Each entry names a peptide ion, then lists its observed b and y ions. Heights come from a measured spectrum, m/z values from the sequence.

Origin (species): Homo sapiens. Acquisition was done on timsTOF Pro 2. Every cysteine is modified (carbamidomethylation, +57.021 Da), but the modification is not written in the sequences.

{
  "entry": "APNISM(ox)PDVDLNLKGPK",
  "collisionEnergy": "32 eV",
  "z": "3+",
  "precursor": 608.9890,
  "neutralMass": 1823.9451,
  "peak_list": [[244.166,12,"y2"],[301.187,67,"y3"],[328.708,83,"y6^2"],[385.250,100,"y7^2"],[429.282,31,"y4"],[442.764,42,"y8^2"],[483.256,28,"b5"],[492.298,57,"y9^2"],[542.366,15,"y5"],[598.338,97,"y11^2"],[630.292,44,"b6"],[656.409,56,"y6"],[671.855,35,"y12^2"],[769.493,73,"y7"],[771.913,55,"y14^2"],[884.520,67,"y8"],[983.588,27,"y9"],[1195.668,59,"y11"]]
}

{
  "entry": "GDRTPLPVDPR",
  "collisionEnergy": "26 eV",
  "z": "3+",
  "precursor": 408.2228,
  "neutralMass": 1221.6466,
  "peak_list": [[264.132,87,"b5^2"],[272.172,71,"y2"],[320.674,7,"b6^2"],[329.157,36,"b3"],[369.201,14,"b7^2"],[387.199,8,"y3"],[397.232,8,"y7^2"],[430.204,51,"b4"],[527.257,38,"b5"],[583.320,100,"y5"],[640.341,27,"b6"]]
}

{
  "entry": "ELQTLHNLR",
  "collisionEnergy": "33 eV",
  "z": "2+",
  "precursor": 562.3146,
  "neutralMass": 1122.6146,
  "peak_list": [[288.203,10,"y2"],[371.193,18,"b3"],[402.246,21,"y3"],[472.240,3,"b4"],[539.305,100,"y4"],[652.389,70,"y5"],[722.383,5,"b6"],[753.437,40,"y6"],[881.495,15,"y7"],[994.579,3,"y8"]]
}

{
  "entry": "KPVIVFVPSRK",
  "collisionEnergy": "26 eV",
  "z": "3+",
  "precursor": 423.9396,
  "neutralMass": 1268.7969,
  "peak_list": [[303.214,13,"y2"],[390.246,100,"y3"],[438.307,39,"b4"],[487.299,79,"y4"],[537.376,46,"b5"],[571.358,11,"y10^2"],[586.367,95,"y5"],[684.444,35,"b6"]]
}

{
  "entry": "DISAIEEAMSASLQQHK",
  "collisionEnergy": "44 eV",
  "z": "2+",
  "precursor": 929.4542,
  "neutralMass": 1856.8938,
  "peak_list": [[229.118,39,"b2"],[316.150,44,"b3"],[387.187,46,"b4"],[412.230,55,"y3"],[500.271,44,"b5"],[540.289,75,"y4"],[629.314,60,"b6"],[653.373,38,"y5"],[740.405,74,"y6"],[758.357,21,"b7"],[811.442,50,"y7"],[829.394,34,"b8"],[898.474,100,"y8"],[960.434,38,"b9"],[1029.515,77,"y9"],[1047.466,25,"b10"],[1100.552,54,"y10"],[1229.594,32,"y11"],[1358.637,65,"y12"],[1446.678,27,"b14"],[1471.721,45,"y13"],[1542.758,22,"y14"],[1629.790,19,"y15"]]
}